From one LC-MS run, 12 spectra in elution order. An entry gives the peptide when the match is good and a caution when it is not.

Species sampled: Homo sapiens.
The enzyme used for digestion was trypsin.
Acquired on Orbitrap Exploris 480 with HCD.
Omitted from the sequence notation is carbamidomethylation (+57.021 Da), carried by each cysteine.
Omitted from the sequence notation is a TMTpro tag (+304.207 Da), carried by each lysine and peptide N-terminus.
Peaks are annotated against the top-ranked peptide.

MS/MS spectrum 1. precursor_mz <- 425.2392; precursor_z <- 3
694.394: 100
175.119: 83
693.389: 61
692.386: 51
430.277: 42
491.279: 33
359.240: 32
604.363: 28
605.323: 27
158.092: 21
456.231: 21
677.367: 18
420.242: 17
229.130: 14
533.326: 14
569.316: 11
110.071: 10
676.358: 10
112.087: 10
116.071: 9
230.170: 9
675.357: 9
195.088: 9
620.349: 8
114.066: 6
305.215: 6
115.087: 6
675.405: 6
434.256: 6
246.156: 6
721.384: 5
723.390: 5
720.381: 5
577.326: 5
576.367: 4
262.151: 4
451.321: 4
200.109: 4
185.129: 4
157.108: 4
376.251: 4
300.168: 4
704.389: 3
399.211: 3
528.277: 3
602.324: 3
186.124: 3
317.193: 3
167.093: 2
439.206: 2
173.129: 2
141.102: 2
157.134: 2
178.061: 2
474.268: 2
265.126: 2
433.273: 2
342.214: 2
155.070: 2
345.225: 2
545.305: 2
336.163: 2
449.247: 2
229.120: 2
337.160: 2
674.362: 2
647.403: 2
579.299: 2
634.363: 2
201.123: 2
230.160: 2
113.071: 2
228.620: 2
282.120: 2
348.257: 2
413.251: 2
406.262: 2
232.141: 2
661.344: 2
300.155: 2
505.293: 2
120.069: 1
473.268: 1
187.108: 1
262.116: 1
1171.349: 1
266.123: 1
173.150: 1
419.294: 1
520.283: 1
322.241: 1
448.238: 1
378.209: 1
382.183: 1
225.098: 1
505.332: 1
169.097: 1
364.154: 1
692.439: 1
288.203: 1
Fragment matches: 175.119: y1; 262.151: y2; 399.211: y3; 200.109: y3++; 456.231: y4; 228.620: y4++; 569.316: y5; 434.256: b1; 491.279: b2; 605.323: b3; 704.389: b4; 157.108: y1-H2O; 158.092: y1-NH3; 382.183: y3-NH3; 439.206: y4-NH3; 473.268: b2-H2O; 406.262: a1; 577.326: a3; 282.120: internal-GHS; 110.071: immonium H; 112.087: immonium R-NH3; 305.215: whole tag
Possible peptides:
#1 EGNVLGHSR selected as M+1 [very strong, 99%]
Modified residues: only the fixed ones
Backbone bonds with an ion: 8 of 8

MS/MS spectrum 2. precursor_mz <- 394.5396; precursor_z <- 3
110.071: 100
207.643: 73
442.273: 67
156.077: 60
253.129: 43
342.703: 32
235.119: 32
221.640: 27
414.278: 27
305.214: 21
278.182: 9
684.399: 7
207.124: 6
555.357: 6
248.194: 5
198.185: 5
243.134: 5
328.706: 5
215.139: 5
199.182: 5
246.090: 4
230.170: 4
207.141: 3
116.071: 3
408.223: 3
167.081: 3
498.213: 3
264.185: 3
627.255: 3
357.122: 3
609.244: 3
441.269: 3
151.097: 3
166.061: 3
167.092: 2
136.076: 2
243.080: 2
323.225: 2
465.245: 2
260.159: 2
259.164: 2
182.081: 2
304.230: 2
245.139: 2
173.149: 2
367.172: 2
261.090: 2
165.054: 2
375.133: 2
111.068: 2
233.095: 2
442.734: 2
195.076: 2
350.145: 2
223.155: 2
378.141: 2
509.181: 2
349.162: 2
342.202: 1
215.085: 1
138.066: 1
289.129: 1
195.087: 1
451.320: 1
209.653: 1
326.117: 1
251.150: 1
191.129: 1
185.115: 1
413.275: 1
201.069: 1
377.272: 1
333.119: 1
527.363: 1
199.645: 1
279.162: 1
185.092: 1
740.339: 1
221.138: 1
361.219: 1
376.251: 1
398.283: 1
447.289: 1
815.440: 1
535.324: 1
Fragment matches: 156.077: y1; 253.129: y2; 367.172: y3; 498.213: y4; 627.255: y5; 740.339: y6; 442.273: b1; 221.640: b1++; 555.357: b2; 278.182: b2++; 684.399: b3; 342.703: b3++; 815.440: b4; 408.223: b4++; 465.245: b5++; 138.066: y1-H2O; 235.119: y2-H2O; 349.162: y3-H2O; 350.145: y3-NH3; 609.244: y5-H2O; 414.278: a1; 527.363: a2; 215.139: internal-LE-CO; 233.095: internal-EM-CO; 243.080: internal-EM-H2O; 243.134: internal-LE; 246.090: internal-MN; 261.090: internal-EM; 357.122: internal-EMN-H2O; 375.133: internal-EMN; 110.071: immonium H; 305.214: whole tag
Possible peptides:
#1 HLEMNPH [very strong, 99%]
Modified residues: only the fixed ones
Precursor error: -1.2 ppm
Backbone bonds with an ion: 6 of 6

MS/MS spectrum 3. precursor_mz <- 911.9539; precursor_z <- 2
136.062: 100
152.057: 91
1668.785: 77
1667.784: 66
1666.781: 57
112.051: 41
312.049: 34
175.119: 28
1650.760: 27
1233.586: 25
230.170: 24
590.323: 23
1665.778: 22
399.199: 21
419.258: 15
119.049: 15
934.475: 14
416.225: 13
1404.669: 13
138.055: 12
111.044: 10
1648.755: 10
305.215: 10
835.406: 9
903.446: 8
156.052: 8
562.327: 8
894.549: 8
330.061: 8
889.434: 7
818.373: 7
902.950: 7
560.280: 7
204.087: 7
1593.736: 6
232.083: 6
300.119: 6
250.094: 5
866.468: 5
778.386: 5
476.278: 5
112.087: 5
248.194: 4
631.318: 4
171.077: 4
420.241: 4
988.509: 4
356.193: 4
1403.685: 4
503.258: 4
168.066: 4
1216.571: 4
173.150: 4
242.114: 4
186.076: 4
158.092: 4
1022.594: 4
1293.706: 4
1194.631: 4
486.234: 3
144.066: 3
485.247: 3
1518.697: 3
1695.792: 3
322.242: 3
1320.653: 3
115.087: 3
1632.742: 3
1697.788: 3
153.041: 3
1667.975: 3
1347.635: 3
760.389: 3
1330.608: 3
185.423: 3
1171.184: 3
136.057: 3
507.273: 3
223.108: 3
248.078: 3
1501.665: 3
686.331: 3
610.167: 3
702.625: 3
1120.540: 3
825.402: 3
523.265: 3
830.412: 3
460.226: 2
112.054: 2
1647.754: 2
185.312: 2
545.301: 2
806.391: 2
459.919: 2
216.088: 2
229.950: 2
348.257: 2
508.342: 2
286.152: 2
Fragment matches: 175.119: y1; 416.225: y4; 503.258: y5; 560.280: y6; 631.318: y7; 778.386: y8; 835.406: y9; 934.475: y10; 1120.540: y12; 1233.586: y13; 1347.635: y14; 419.258: b1; 476.278: b2; 590.323: b3; 760.389: b5; 889.434: b6; 988.509: b7; 1320.653: b11; 158.092: y1-NH3; 286.152: y3-NH3; 399.199: y4-NH3; 485.247: y5-H2O; 486.234: y5-NH3; 818.373: y9-NH3; 1216.571: y13-NH3; 1330.608: y14-NH3; 562.327: a3; 902.950: p-H2O++; 903.446: p-NH3++; 242.114: internal-P[Oxidation]GA; 300.119: internal-P[Oxidation]GE; 112.087: immonium R-NH3; 305.215: whole tag
Possible peptides:
#1 NGNP[Oxidation]GEVGFAGSP[Oxidation]GAR [moderate, 75%]
#2 anything else [very weak, 25%]

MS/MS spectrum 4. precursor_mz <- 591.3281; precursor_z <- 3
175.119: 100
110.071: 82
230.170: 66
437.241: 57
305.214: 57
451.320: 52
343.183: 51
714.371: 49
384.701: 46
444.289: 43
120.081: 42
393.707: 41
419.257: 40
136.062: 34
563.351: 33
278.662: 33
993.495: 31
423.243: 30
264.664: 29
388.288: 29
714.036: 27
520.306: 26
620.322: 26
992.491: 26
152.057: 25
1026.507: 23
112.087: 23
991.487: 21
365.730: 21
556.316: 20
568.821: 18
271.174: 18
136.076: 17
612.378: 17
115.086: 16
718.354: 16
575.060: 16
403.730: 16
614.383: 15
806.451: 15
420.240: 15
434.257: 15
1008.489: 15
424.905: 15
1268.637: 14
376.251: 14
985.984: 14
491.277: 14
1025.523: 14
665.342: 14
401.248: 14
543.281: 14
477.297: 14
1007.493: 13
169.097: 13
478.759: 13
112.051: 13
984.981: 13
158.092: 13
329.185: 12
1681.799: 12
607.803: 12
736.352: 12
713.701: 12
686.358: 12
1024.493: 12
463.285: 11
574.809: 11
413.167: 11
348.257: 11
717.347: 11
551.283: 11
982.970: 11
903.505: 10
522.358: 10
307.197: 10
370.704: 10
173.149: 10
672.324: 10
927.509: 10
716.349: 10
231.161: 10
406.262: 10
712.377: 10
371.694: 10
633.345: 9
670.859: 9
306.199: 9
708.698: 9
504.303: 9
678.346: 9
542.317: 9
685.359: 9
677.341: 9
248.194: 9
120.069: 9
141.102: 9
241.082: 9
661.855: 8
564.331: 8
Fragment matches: 451.320: y1; 614.383: y2; 419.257: b1; 556.316: b2; 278.662: b2++; 685.359: b3; 343.183: b3++; 393.707: b4++; 478.759: b6++; 384.701: b4-H2O++; 110.071: immonium H; 136.076: immonium Y; 305.214: whole tag; 686.358: b3 M+1
Possible peptides:
#1 NHETVAAEYK selected as M+2 [very strong, 98%]
Modified residues: only the fixed ones
Backbone bonds with an ion: 7 of 9

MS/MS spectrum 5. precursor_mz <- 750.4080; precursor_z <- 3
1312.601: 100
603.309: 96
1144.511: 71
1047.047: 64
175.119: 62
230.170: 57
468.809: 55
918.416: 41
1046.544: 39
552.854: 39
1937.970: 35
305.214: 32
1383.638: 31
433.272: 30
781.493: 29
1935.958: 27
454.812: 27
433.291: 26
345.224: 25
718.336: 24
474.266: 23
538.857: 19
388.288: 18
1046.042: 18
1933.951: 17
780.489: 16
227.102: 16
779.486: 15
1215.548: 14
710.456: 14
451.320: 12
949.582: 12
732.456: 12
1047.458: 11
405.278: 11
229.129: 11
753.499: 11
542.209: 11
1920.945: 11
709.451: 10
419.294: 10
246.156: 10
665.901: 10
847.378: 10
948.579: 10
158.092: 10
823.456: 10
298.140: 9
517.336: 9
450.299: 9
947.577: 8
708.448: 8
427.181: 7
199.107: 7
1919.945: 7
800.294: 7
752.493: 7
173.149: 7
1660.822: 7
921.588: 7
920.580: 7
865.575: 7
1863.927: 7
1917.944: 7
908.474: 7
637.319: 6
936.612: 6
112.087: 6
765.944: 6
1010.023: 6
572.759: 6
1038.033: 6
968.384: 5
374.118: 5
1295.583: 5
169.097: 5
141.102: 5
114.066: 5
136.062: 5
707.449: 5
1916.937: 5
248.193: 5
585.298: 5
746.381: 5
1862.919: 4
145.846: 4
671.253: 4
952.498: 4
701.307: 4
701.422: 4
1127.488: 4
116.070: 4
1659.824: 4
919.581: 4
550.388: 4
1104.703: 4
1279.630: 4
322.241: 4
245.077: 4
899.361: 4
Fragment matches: 175.119: y1; 246.156: y2; 345.224: y3; 474.266: y4; 603.309: y5; 718.336: y6; 847.378: y7; 918.416: y8; 1047.458: y9; 1144.511: y10; 572.759: y10++; 1215.548: y11; 1312.601: y12; 1383.638: y13; 908.474: y14++; 433.272: b1; 865.575: b2; 433.291: b2++; 936.612: b3; 468.809: b3++; 517.336: b4++; 1104.703: b5; 552.854: b5++; 665.901: b7++; 701.422: b8++; 765.944: b9++; 823.456: b10++; 952.498: b12++; 158.092: y1-NH3; 229.129: y2-NH3; 585.298: y5-H2O; 701.307: y6-NH3; 1127.488: y10-NH3; 1295.583: y12-NH3; 919.581: b3-NH3; 405.278: a1; 141.102: internal-AP-CO; 169.097: internal-AP; 199.107: internal-PE-CO; 227.102: internal-PE; 245.077: internal-ED; 298.140: internal-APE; 374.118: internal-EDE; 427.181: internal-PEAE; 542.209: internal-PEAED; 671.253: internal-PEAEDE; 112.087: immonium R-NH3; 305.214: whole tag; 920.580: b3-NH3 M+1; 921.588: b3-NH3 M+2
Possible peptides:
#1 QKAPAPEAEDEEVAR selected as M+1 [very strong, 99%]
Modified residues: only the fixed ones
Backbone bonds with an ion: 14 of 14

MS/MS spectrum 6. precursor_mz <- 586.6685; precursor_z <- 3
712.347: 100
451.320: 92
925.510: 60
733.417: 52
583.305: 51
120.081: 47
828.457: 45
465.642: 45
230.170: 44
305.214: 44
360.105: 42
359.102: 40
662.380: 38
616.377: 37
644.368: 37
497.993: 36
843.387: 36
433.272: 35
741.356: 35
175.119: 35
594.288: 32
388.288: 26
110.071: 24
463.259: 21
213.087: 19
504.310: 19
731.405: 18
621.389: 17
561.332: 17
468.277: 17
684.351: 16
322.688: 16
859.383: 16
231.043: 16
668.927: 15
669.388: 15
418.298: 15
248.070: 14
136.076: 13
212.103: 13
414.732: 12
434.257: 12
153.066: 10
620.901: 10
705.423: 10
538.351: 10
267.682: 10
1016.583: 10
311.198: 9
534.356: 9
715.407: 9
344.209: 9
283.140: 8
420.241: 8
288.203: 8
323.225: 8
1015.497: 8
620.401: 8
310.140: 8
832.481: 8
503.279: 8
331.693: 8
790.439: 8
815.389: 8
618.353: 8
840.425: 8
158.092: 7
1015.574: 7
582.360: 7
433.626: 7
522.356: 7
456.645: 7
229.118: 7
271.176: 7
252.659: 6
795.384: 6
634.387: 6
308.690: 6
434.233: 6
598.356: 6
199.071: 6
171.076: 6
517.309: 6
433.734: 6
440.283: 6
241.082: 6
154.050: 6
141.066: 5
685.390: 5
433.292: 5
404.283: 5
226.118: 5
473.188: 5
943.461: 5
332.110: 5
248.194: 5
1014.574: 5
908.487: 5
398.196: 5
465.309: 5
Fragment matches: 175.119: y1; 288.203: y2; 517.309: y4; 616.377: y5; 308.690: y5++; 731.405: y6; 828.457: y7; 414.732: y7++; 925.510: y8; 463.259: y8++; 433.272: b1; 504.310: b2; 561.332: b3; 662.380: b4; 733.417: b5; 832.481: b6; 158.092: y1-NH3; 271.176: y2-NH3; 908.487: y8-NH3; 644.368: b4-H2O; 715.407: b5-H2O; 634.387: a4; 705.423: a5; 310.140: internal-PPD; 305.214: whole tag
Possible peptides:
#1 QAGTAVPPDVQTLR selected as M+1 [very strong, 99%]
Modified residues: only the fixed ones
Backbone bonds with an ion: 12 of 13

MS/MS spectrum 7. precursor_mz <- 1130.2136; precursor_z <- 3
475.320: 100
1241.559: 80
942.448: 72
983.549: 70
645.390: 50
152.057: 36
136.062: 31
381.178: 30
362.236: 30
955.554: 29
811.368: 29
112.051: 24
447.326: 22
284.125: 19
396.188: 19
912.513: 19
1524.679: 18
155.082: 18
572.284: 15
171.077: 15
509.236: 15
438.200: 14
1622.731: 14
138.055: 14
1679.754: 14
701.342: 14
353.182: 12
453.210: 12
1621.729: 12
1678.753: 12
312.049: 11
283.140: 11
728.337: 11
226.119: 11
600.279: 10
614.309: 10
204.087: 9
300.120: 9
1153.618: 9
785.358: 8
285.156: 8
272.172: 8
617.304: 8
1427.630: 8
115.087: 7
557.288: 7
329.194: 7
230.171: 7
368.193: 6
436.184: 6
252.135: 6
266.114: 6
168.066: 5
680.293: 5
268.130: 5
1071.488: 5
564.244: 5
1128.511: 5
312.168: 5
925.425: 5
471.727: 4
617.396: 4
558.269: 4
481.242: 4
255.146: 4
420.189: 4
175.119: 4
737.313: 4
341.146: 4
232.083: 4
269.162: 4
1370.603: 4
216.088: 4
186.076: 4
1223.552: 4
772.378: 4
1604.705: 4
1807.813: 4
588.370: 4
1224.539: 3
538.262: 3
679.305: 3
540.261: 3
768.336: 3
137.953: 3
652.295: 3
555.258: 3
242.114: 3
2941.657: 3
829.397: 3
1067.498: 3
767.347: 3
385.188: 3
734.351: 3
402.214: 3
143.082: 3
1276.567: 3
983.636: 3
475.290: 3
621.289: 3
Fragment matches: 175.119: y1; 272.172: y2; 329.194: y3; 557.288: y5; 614.309: y6; 701.342: y7; 772.378: y8; 829.397: y9; 942.448: y10; 471.727: y10++; 1071.488: y11; 1128.511: y12; 1241.559: y13; 621.289: y13++; 1370.603: y14; 1427.630: y15; 1524.679: y16; 1621.729: y17; 811.368: y17++; 1678.753: y18; 362.236: b1; 475.320: b2; 588.370: b3; 645.390: b4; 912.513: b7; 983.549: b8; 1153.618: b10; 255.146: y2-NH3; 312.168: y3-NH3; 540.261: y5-NH3; 925.425: y10-NH3; 1223.552: y13-H2O; 1224.539: y13-NH3; 1604.705: y17-NH3; 447.326: a2; 617.396: a4; 955.554: a8; 143.082: internal-P[Oxidation]G-CO; 155.082: internal-GP; 171.077: internal-P[Oxidation]G; 226.119: internal-PQ; 242.114: internal-P[Oxidation]GA; 252.135: internal-GPP; 266.114: internal-PGE-H2O; 268.130: internal-P[Oxidation]GP; 283.140: internal-GPQ; 284.125: internal-PGE; 300.120: internal-GEP[Oxidation]; 381.178: internal-P[Oxidation]GPP[Oxidation]; 396.188: internal-P[Oxidation]GPQ; 438.200: internal-P[Oxidation]GPP[Oxidation]G; 453.210: internal-P[Oxidation]GPQG; 509.236: internal-P[Oxidation]GPP[Oxidation]GA; 558.269: internal-PQGFQ; 600.279: internal-P[Oxidation]GPQGF; 1622.731: y17 M+1; 1679.754: y18 M+1
Possible peptides:
#1 GLP[Oxidation]GPP[Oxidation]GAP[Oxidation]GPQGFQGPPGEP[Oxidation]GEP[Oxidation]GASGPMGPR [moderate, 70%]
#2 GLP[Oxidation]GP[Oxidation]PGAP[Oxidation]GPQGFQGPPGEP[Oxidation]GEP[Oxidation]GASGPMGPR [very weak, 5%]
#3 anything else [very weak, 25%]
The doubt is over which residue is modified.

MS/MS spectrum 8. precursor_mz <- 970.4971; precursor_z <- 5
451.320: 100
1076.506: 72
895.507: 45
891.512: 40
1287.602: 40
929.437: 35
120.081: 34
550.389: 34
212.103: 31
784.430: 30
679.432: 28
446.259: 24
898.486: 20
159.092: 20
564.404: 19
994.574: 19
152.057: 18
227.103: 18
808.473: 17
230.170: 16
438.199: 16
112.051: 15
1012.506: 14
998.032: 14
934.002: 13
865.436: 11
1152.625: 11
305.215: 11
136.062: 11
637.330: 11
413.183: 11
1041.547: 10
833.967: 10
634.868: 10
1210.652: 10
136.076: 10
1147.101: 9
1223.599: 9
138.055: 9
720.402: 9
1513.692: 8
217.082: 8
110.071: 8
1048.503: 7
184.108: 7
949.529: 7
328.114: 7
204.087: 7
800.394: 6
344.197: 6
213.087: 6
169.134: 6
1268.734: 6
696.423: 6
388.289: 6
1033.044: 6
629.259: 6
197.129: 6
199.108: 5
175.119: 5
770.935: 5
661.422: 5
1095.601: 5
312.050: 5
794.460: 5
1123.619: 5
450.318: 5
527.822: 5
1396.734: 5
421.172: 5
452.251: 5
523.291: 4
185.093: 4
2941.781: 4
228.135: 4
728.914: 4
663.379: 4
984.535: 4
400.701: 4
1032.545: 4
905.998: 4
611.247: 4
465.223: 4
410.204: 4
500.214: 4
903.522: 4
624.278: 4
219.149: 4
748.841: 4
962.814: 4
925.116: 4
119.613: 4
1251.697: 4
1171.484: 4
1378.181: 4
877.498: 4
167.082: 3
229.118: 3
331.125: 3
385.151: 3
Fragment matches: 451.320: y1; 564.404: y2; 679.432: y3; 794.460: y4; 891.512: y5; 446.259: y5++; 1095.601: y7; 1152.625: y8; 1251.697: y9; 527.822: b6++; 1268.734: b8; 634.868: b8++; 663.379: b9++; 720.402: b10++; 784.430: b11++; 523.291: b11+++; 833.967: b12++; 898.486: b13++; 934.002: b14++; 998.032: b15++; 1041.547: b16++; 1147.101: b18++; 661.422: y3-H2O; 1032.545: b16-H2O++; 1033.044: b16-NH3++; 328.114: internal-PDD; 331.125: internal-DTN; 344.197: internal-PVF; 110.071: immonium H; 120.081: immonium F; 305.215: whole tag
Possible peptides:
#1 HRIELTVDGNQVEAQSPNPASTSADTNDPVFVGGFPDDLK selected as M+2 [strong, 90%]
Modified residues: only the fixed ones
Backbone bonds with an ion: 19 of 39

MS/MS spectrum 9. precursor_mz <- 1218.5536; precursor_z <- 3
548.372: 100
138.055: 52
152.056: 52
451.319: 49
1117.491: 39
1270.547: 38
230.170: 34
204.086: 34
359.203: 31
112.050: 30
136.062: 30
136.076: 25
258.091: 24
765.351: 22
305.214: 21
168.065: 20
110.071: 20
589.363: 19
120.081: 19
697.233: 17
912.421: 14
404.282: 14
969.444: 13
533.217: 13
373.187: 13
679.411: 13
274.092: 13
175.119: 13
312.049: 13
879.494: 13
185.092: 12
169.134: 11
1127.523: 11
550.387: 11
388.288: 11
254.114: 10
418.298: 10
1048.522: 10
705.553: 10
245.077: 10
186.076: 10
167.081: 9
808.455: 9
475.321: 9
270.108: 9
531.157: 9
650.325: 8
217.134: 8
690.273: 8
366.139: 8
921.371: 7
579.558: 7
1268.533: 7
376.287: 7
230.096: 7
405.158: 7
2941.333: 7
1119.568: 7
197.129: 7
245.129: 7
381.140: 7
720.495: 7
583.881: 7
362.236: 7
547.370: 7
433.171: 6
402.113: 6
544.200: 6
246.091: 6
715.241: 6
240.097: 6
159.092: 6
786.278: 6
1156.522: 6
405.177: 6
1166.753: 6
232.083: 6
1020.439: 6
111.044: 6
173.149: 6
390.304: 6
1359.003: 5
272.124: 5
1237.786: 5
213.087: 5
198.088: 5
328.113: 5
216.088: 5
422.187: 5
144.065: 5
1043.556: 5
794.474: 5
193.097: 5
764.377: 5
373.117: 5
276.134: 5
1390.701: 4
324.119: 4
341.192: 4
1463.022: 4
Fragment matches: 451.319: y1; 548.372: y2; 679.411: y3; 808.455: y4; 879.494: y5; 362.236: b1; 650.325: b3; 765.351: b4; 912.421: b5; 969.444: b6; 1270.547: b8; 270.108: internal-PDG; 373.187: internal-FQP; 433.171: internal-PDGY; 533.217: internal-CFQP; 690.273: internal-PDGYEQ; 120.081: immonium F; 136.076: immonium Y; 159.092: immonium W; 305.214: whole tag
Possible peptides:
#1 GCQDFGWDP[Oxidation]CFQPDGYEQTYAEMPK selected as M+3 [weak, 45%]
#2 GCQDFGWDPCFQP[Oxidation]DGYEQTYAEMPK selected as M+3 [weak, 40%]
#3 anything else [very weak, 15%]
The doubt is over which residue is modified.

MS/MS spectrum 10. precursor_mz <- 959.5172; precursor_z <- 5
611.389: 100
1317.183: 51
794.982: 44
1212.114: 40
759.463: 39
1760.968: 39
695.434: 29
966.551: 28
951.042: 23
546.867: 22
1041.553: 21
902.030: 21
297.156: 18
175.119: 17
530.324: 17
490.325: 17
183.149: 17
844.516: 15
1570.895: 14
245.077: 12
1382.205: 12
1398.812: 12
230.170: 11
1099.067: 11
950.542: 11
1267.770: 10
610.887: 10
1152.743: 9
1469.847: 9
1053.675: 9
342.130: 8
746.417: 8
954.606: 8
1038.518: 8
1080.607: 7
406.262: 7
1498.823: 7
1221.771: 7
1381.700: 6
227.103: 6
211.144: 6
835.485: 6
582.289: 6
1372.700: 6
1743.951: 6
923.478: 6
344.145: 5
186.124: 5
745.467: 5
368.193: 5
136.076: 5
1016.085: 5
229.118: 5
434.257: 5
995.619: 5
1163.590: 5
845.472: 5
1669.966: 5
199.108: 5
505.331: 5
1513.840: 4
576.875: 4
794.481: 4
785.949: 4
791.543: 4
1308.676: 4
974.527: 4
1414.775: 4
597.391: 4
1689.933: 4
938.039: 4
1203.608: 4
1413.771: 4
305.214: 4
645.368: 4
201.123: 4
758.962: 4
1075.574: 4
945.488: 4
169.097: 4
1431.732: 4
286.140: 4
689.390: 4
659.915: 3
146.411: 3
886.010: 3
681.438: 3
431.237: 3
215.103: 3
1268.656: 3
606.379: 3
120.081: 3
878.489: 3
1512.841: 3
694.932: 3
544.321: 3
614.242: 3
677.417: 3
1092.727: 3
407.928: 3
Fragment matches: 175.119: y1; 431.237: y3; 544.321: y4; 645.368: y5; 746.417: y6; 974.527: y8; 1075.574: y9; 1498.823: y13; 878.489: y15++; 1041.553: y17++; 1099.067: y18++; 1163.590: y19++; 1212.114: y20++; 1268.656: y21++; 1317.183: y22++; 1381.700: y23++; 434.257: b1; 490.325: b3++; 1092.727: b4; 546.867: b4++; 1221.771: b5; 611.389: b5++; 659.915: b6++; 695.434: b7++; 759.463: b8++; 794.982: b9++; 844.516: b10++; 902.030: b11++; 966.551: b12++; 1016.085: b13++; 1080.607: b14++; 1203.608: y20-NH3++; 1308.676: y22-NH3++; 1372.700: y23-H2O++; 406.262: a1; 169.097: internal-PA; 183.149: internal-PL-CO; 199.108: internal-EP-CO; 201.123: internal-VT; 211.144: internal-PL; 215.103: internal-VD; 227.103: internal-EP; 229.118: internal-EV; 245.077: internal-DE; 286.140: internal-AVD; 297.156: internal-PAQ; 342.130: internal-PED; 344.145: internal-VDE; 368.193: internal-PAQA; 582.289: internal-PAQAVD; 136.076: immonium Y; 305.214: whole tag; 1382.205: y23++ M+1
Possible peptides:
#1 EIKIEPAQAVDEVEPLPEDYYTRPVNLTEVTTLQQR selected as M+1 [very strong, 99%]
Modified residues: only the fixed ones
Backbone bonds with an ion: 27 of 35

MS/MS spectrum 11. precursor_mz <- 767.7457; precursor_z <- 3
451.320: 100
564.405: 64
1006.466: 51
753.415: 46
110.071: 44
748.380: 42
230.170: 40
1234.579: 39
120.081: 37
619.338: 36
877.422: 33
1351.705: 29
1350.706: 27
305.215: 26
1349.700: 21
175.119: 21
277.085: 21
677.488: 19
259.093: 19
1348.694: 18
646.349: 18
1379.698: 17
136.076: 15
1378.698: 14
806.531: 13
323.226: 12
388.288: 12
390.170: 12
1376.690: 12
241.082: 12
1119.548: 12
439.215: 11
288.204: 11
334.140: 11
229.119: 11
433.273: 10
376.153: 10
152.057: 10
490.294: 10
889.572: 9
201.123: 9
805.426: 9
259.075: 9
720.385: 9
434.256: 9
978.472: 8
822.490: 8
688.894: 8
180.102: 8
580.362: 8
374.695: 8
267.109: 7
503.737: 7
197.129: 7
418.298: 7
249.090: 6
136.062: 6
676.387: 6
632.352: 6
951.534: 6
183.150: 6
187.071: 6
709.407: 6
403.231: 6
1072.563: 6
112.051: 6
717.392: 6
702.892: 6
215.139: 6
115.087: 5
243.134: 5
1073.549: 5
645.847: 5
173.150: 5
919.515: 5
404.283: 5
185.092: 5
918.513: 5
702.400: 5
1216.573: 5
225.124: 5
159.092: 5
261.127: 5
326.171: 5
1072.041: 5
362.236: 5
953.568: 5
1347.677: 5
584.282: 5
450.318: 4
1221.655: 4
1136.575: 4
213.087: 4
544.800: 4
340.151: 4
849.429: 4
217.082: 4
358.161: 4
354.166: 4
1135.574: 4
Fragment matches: 451.320: y1; 564.405: y2; 677.488: y3; 806.531: y4; 953.568: y5; 362.236: b1; 433.273: b2; 490.294: b3; 619.338: b4; 748.380: b5; 877.422: b6; 1006.466: b7; 1119.548: b8; 1234.579: b9; 889.572: y5-CH4SO; 1216.573: b9-H2O; 720.385: a5; 849.429: a6; 978.472: a7; 340.151: internal-EID-H2O; 358.161: internal-EID; 376.153: internal-DIM[Oxidation]; 390.170: internal-IM[Oxidation]E; 305.215: whole tag
Possible peptides:
#1 GAGEEEEIDIM[Oxidation]ELLK selected as M+1 [very strong, 99%]
Modified residues: oxidation on M11
Backbone bonds with an ion: 14 of 14

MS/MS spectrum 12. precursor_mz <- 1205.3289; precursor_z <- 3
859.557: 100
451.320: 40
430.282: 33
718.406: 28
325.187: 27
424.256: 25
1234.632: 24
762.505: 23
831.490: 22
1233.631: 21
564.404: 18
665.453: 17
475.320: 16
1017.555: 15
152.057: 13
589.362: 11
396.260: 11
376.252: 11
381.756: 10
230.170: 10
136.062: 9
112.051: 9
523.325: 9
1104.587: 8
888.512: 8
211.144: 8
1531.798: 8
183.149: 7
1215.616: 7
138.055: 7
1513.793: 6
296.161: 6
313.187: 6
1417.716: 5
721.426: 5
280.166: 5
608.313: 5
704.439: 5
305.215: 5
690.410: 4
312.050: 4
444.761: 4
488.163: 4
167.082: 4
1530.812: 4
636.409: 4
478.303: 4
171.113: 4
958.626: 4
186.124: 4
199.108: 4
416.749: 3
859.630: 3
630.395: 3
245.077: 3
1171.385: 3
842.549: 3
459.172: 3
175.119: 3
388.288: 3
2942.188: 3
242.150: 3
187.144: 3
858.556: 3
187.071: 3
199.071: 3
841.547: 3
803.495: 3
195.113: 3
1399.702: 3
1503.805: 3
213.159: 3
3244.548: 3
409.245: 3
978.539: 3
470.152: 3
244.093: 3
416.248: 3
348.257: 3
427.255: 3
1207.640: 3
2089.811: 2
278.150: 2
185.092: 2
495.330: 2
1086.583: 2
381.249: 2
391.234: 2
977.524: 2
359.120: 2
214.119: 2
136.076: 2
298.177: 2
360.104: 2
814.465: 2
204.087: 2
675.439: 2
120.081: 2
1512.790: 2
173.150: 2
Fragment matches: 451.320: y1; 564.404: y2; 665.453: y3; 762.505: y4; 381.756: y4++; 859.557: y5; 430.282: y5++; 958.626: y6; 376.252: b1; 475.320: b2; 589.362: b3; 718.406: b4; 831.490: b5; 888.512: b6; 1017.555: b7; 1104.587: b8; 1233.631: b9; 1417.716: b11; 841.547: y5-H2O; 814.465: b5-NH3; 1086.583: b8-H2O; 1215.616: b9-H2O; 1399.702: b11-H2O; 1512.790: b12-H2O; 348.257: a1; 690.410: a4; 803.495: a5; 167.082: internal-PS-H2O; 171.113: internal-IG; 183.149: internal-LP-CO; 185.092: internal-PS; 186.124: internal-VN-CO; 187.071: internal-GE; 195.113: internal-PP; 199.108: internal-PT; 211.144: internal-LP; 213.159: internal-VI; 214.119: internal-VN; 242.150: internal-IQ; 244.093: internal-NE; 245.077: internal-DE; 278.150: internal-PPT-H2O; 280.166: internal-PSL-H2O; 296.161: internal-PPT; 298.177: internal-PSL; 313.187: internal-NVV; 325.187: internal-PLN; 359.120: internal-QDD; 360.104: internal-DDE; 409.245: internal-PPTI; 424.256: internal-PLNV; 459.172: internal-DDEV; 488.163: internal-QDDE; 523.325: internal-PLNVV; 636.409: internal-PLNVVI; 305.215: whole tag; 842.549: y5-H2O M+1; 1234.632: b9 M+1; 1513.793: b12-H2O M+1
Possible peptides:
#1 AVNEIGESEPSLPLNVVIQDDEVPPTIK selected as M+3 [strong, 90%]
#2 AVNEIGESEPSLPLNVVIQ[Deamidated]DDEVPPTIK selected as M+2 [very weak, 5%]
Deamidation and a 13C precursor both add about 1 Da.
Modified residues: only the fixed ones
Backbone bonds with an ion: 16 of 27